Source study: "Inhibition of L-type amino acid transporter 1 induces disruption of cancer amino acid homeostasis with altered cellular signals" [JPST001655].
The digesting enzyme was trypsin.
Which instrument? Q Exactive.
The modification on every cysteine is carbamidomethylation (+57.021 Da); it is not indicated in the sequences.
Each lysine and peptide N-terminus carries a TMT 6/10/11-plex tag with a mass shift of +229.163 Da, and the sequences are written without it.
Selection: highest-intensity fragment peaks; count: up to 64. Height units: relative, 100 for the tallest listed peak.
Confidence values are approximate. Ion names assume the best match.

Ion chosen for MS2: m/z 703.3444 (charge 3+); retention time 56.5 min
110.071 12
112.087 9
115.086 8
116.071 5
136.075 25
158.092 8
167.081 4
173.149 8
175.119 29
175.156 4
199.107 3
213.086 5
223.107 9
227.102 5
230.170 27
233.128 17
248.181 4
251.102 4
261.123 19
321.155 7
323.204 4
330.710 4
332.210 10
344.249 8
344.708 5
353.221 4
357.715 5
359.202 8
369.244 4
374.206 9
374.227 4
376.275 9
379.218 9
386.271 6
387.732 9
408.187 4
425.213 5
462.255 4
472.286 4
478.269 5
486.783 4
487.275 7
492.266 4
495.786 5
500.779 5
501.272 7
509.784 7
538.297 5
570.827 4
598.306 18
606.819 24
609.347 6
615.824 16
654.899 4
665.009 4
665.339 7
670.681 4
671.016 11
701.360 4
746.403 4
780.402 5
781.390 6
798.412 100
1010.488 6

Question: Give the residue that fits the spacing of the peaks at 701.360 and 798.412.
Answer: The gap equals 97.052 and corresponds to proline (P), which has a residue mass of 97.053.

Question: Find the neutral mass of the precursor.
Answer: From (m/z − 1.00728) × 3 we get 2107.011 Da.

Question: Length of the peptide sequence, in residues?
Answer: 14 residues in total.

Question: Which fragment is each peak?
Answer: R-NH3 immonium = 112.087; Y immonium = 136.075; y1-NH3 = 158.092; y1 = 175.119; internal PE-CO = 199.107; internal PD = 213.086; internal SY-CO = 223.107; internal PE = 227.102; intact tag = 230.170; internal PY-CO = 233.128; internal SY = 251.102; internal PY = 261.123; y2-NH3 = 321.155; b3-NH3²⁺ = 344.708; b3²⁺ = 353.221; internal PYL = 374.206; b1 = 386.271; b4-H3PO4²⁺ = 387.732; y3-NH3 = 408.187; y3 = 425.213; b6-H3PO4²⁺ = 500.779; y4 = 538.297; b8-H3PO4²⁺ = 606.819; prec-H3PO4³⁺ = 670.681; y5 = 701.360; y6-H2O = 780.402; y6-NH3 = 781.390; y6 = 798.412; y8 = 1010.488

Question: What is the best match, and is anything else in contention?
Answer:
1. RYRS(ph)PEPDPYLSYR | confident

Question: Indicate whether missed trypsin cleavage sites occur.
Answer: n = 2; after R1 and R3.

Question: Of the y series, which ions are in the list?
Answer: y1, y3, y4, y5, y6 and y8.